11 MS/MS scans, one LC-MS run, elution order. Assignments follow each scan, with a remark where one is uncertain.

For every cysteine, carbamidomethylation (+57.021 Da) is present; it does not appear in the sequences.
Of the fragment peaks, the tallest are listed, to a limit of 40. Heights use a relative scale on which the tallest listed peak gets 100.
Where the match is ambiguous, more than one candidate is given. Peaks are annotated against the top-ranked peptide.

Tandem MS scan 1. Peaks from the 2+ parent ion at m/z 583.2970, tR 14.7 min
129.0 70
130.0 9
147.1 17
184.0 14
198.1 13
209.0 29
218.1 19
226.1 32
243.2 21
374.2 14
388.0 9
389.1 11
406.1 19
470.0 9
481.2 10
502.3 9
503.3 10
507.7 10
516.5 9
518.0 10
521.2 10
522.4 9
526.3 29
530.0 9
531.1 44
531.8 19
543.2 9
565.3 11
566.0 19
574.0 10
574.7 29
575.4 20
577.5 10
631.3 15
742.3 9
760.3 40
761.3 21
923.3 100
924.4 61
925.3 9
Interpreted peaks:
- 147.1: y1
- 218.1: y2
- 374.2: y4
- 503.3: y5
- 631.3: y6
- 760.3: y7
- 923.3: y8
- 526.3: y9 2+
- 406.1: b3
- 129.0: y1-H2O
- 742.3: y7-H2O
- 226.1: b2-NH3
- 389.1: b3-NH3
- 243.2: b2 or y5-H2O 2+
- 761.3: y7 13C
- 924.4: y8 13C
Suggested sequence: NKYEQEGVAK
Conf.: 0.99
Theoretical neutral mass: 1164.5775 Da; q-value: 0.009; Residues the ladder does not order: G7-V8

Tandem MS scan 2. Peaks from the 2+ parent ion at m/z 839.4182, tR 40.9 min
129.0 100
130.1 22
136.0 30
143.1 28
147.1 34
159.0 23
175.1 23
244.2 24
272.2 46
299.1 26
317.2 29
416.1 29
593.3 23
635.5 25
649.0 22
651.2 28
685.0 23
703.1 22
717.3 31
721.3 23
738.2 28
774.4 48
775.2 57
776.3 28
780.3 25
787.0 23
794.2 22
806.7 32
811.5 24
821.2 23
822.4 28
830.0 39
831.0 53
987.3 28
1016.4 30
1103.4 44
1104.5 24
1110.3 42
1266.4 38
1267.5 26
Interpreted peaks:
- 147.1: y1
- 651.2: y5
- 738.2: y6
- 1110.3: y9
- 1266.4: y11
- 775.2: y14 2+
- 299.1: b3
- 811.5: b8
- 129.0: y1-H2O
- 416.1: y3-H2O
- 721.3: y6-NH3
- 830.0: precursor-H2O 2+
- 159.0: immonium W
- 1267.5: y11 13C
Suggested sequence: KVAIGVENESGCTWK
Conf.: 0.95
Theoretical neutral mass: 1676.8192 Da; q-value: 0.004; Residues the ladder does not order: V2-A3, G5-V6, E7-N8, G11-W14

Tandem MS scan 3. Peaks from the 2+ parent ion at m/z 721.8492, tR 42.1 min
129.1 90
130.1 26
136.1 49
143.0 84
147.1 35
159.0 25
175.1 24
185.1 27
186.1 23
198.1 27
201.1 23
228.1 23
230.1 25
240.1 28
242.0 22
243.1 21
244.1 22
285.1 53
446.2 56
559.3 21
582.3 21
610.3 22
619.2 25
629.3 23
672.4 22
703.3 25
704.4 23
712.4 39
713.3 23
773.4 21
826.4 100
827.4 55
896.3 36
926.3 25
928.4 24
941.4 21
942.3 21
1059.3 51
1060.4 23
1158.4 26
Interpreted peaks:
- 446.2: y4
- 559.3: y5
- 672.4: y6
- 826.4: y8
- 941.4: y9
- 244.1: y2-H2O
- 185.1: b2-H2O
- 175.1: y1 or a2
- 827.4: y8 13C
Suggested sequence: SDNGGADPGLLPSSR
Conf.: 0.90
Theoretical neutral mass: 1441.6797 Da; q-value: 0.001; Protein's organism: Exaiptasia diaphana; Residues the ladder does not order: S1-A6, P8-G9, P12-R15

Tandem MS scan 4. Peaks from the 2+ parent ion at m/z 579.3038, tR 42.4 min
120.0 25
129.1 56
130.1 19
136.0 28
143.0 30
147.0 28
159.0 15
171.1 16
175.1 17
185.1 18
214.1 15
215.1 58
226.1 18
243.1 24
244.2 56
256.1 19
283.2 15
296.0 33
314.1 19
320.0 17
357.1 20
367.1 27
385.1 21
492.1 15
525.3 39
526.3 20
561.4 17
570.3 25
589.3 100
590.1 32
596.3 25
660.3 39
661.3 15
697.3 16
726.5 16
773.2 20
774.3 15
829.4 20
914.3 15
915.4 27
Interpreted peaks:
- 147.0: y1
- 357.1: y3
- 697.3: y6
- 129.1: y1-H2O
- 283.2: b3-H2O
- 226.1: b2-H2O or y2-H2O
- 244.2: y2 or b2
- 914.3: b8 or y8
- 570.3: precursor-H2O 2+
Suggested sequence: ENGCLQVIPK
Conf.: 0.80

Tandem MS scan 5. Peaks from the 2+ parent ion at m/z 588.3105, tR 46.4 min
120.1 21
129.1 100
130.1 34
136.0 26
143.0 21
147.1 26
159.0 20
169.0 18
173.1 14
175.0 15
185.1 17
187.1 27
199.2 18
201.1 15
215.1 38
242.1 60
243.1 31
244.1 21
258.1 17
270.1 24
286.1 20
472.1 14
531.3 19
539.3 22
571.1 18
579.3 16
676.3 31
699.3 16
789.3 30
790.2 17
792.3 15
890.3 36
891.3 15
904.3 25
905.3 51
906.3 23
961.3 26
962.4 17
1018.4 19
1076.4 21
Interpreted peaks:
- 147.1: y1
- 676.3: y6
- 789.3: y7
- 890.3: y8
- 961.3: y9
- 1076.4: y10
- 215.1: b2
- 286.1: b3
- 129.1: y1-H2O
- 201.1: y2-NH3
- 187.1: a2
- 258.1: a3
- 472.1: y9-H2O 2+ or a5
- 579.3: precursor-H2O 2+
- 790.2: y7 13C
- 891.3: y8 13C
- 962.4: y9 13C
Suggested sequence: VDATIETDLAK
Conf.: 0.90
Theoretical neutral mass: 1174.6081 Da; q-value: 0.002; Protein's organism: Exaiptasia diaphana; Residues the ladder does not order: E6-A10

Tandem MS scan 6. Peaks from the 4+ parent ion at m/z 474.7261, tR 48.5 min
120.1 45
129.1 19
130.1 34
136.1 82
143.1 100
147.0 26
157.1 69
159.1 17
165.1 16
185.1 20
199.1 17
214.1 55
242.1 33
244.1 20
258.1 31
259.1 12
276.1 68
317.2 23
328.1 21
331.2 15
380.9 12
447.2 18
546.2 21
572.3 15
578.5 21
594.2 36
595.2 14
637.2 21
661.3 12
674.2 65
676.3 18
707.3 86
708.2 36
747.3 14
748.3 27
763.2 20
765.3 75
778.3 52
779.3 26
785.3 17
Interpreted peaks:
- 147.0: y1
- 317.2: y3
- 661.3: y6
- 331.2: y6 2+
- 380.9: y7 2+
- 676.3: y11 2+
- 129.1: y1-H2O
- 136.1: immonium Y
- 159.1: immonium W
Suggested sequence: EDGKDWQNYVENTAVK
Conf.: 0.65
Alternatives: SNSRGSSRASTPSPTM[Oxidation]EK (confidence 0.05)

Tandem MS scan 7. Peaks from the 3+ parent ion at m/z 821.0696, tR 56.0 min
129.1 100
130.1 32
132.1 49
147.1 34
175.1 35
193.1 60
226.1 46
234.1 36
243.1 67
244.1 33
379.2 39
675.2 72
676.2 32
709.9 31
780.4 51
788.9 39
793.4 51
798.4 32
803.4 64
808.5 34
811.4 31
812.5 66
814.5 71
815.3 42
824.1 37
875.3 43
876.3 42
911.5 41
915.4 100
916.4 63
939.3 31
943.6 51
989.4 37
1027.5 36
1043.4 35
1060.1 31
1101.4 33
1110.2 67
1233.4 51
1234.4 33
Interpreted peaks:
- 147.1: y1
- 234.1: y2
- 915.4: y8
- 824.1: y14 2+
- 1110.2: y19 2+
- 243.1: b2
- 129.1: y1-H2O
- 709.9: y12 2+ or b12 2+
- 1043.4: y9 or b9
- 916.4: y8 13C
Suggested sequence: NQTSQQQLDDM[Oxidation]IKPVEDQISK
Conf.: 0.90
Theoretical neutral mass: 2460.1802 Da; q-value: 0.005; Protein's organism: Exaiptasia diaphana; Residues the ladder does not order: N1-Q2, T3-Q7, L8-K13, P14-I19

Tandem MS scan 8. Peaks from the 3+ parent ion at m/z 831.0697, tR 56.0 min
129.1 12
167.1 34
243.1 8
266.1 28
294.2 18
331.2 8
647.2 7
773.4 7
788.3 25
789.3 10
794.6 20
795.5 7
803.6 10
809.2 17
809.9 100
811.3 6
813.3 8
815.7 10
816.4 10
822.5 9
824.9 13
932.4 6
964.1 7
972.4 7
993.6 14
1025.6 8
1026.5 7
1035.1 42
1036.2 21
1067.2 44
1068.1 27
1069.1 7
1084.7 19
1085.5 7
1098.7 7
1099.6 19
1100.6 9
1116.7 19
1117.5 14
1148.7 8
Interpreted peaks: no ion series assigned
Suggested sequence: none found

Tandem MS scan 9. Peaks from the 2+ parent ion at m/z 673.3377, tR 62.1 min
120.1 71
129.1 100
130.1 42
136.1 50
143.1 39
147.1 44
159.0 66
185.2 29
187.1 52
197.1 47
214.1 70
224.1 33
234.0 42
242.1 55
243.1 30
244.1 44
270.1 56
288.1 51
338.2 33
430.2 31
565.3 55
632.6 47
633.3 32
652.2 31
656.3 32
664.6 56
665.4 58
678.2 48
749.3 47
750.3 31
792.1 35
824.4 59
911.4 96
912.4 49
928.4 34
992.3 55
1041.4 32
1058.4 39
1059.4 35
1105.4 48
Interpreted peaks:
- 147.1: y1
- 234.0: y2
- 824.4: y7
- 911.4: y8
- 1058.4: y9
- 187.1: b2
- 288.1: b3
- 270.1: b3-H2O
- 159.0: a2
- 664.6: precursor-H2O 2+
- 120.1: immonium F
- 136.1: immonium Y
- 912.4: y8 13C
Suggested sequence: DATFSYQSIVSK
Conf.: 0.95
Theoretical neutral mass: 1344.6561 Da; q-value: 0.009; Protein's organism: Exaiptasia diaphana; Residues the ladder does not order: D1-A2, Y6-V10

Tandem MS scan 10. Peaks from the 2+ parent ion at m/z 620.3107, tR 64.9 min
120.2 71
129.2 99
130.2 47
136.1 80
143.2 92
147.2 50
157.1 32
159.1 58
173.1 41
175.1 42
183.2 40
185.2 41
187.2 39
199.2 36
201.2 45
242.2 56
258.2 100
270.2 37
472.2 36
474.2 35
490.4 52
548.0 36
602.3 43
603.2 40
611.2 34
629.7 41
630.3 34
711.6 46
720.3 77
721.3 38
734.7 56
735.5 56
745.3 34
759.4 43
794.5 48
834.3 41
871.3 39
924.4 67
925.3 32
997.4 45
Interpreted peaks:
- 147.2: y1
- 924.4: y8
- 175.1: a2
- 611.2: precursor-H2O 2+
- 120.2: immonium F
- 925.3: y8 13C
Suggested sequence: SDISLDDVTFK
Conf.: 0.45
Alternatives: RM[Oxidation]SVFGANQGR via the M+1 peak (confidence 0.10)

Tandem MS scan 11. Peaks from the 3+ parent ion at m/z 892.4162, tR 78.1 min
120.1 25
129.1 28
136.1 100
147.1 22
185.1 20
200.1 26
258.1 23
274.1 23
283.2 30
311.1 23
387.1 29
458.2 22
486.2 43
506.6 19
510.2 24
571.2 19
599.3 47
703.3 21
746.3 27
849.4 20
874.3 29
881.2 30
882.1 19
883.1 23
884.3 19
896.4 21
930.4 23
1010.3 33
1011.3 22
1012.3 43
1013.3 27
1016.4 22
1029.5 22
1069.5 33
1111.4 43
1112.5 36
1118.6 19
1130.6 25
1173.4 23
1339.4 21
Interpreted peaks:
- 147.1: y1
- 510.2: y4
- 881.2: y7
- 1010.3: y8
- 1173.4: y9
- 311.1: b2
- 849.4: b7
- 1012.3: b8
- 506.6: b8 2+
- 1111.4: b9
- 1339.4: b11
- 129.1: y1-H2O
- 258.1: y2-H2O
- 283.2: a2
- 120.1: immonium F
- 136.1: immonium Y
- 882.1: y7 13C
- 1011.3: y8 13C
- 1013.3: b8 13C
- 1112.5: b9 13C
Suggested sequence: YFVARPDYVIDYYENQEAYEK
Conf.: 0.99
Theoretical neutral mass: 2674.2227 Da; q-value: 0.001; Protein's organism: Exaiptasia diaphana; Residues the ladder does not order: Y1-F2, V3-D7, I10-D11, N15-E17, A18-E20

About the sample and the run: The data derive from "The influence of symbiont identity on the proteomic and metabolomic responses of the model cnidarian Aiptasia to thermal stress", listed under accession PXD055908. Sample source (organism): Exaiptasia diaphana. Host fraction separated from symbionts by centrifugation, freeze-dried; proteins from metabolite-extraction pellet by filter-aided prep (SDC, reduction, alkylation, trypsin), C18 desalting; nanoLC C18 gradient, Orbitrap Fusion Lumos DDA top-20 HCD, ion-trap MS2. Recorded for this sample: material: host tissue fraction (symbionts removed). The enzyme used for digestion was trypsin. MS/MS on Orbitrap Fusion Lumos, fragmentation by HCD. MS2 resolution: low (0.5 m/z tolerance).